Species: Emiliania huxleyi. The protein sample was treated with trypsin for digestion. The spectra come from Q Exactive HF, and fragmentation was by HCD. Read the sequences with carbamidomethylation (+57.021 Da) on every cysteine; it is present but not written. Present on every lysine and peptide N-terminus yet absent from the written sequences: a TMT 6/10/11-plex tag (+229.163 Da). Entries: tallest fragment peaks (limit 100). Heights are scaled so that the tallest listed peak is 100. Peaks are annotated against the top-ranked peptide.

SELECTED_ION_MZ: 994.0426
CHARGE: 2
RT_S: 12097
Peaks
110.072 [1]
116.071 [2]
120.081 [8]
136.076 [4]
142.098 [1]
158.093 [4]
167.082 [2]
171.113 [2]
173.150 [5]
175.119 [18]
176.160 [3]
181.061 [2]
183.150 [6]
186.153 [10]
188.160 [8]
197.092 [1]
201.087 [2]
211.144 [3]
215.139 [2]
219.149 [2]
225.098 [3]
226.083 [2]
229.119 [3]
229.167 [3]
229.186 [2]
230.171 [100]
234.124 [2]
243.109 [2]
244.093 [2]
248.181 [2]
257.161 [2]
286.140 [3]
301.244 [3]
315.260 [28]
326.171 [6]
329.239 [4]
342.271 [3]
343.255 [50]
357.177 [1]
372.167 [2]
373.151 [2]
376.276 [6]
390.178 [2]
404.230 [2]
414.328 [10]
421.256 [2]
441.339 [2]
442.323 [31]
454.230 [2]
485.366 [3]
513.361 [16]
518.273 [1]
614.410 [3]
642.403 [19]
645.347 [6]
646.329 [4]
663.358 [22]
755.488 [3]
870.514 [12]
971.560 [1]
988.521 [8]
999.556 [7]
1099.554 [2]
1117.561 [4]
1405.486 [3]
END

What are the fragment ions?
175.119 → y1
421.256 → y3
663.358 → y5
988.521 → y8
1117.561 → y9
343.255 → b1
442.323 → b2
513.361 → b3
642.403 → b4
755.488 → b5
870.514 → b6
999.556 → b7
158.093 → y1-NH3
257.161 → y2-NH3
404.230 → y3-NH3
518.273 → y4-NH3
646.329 → y5-NH3
1099.554 → y9-H2O
315.260 → a1
414.328 → a2
485.366 → a3
614.410 → a4
971.560 → a7
171.113 → int(VA)
183.150 → int(PL-CO)
201.087 → int(AE)
211.144 → int(PL)
229.119 → int(LD)
243.109 → int(QN)
244.093 → int(DQ)
326.171 → int(PLD)
357.177 → int(LDQ)
390.178 → int(QNF)
454.230 → int(PLDQ)
120.081 → F immonium
230.171 → intact tag

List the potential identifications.
LVAELDEPLDQNFVR
Match confidence: 99%
Other candidates: nothing close

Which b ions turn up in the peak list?
b1, b2, b3, b4, b5, b6 and b7.

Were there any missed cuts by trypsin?
Missed sites: 0.

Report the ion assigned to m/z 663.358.
The m/z 663.358 peak is y5, meaning the last 5 residues (QNFVR), charge 1+.

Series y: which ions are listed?
y1, y3, y5, y8 and y9.